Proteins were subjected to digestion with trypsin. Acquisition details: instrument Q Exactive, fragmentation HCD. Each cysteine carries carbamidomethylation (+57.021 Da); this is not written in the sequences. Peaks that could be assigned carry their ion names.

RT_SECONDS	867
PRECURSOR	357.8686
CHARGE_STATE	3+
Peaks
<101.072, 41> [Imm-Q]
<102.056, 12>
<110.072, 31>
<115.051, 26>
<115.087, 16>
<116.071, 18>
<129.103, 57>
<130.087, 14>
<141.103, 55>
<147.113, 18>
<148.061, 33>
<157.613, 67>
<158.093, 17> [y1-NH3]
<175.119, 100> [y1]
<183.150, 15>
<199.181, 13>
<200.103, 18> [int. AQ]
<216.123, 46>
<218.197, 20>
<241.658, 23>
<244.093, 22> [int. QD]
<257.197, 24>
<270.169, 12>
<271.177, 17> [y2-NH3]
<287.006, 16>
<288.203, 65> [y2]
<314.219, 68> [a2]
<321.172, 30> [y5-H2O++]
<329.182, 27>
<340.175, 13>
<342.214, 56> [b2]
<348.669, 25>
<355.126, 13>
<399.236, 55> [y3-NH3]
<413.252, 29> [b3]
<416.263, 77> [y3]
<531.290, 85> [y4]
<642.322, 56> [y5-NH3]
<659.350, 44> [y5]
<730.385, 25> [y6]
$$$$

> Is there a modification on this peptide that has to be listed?
Yes, namely a diglycine remnant of ubiquitin on K1.

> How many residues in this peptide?
Residues: 8.

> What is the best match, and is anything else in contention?
K(+114.04)VAQDQLR (secure)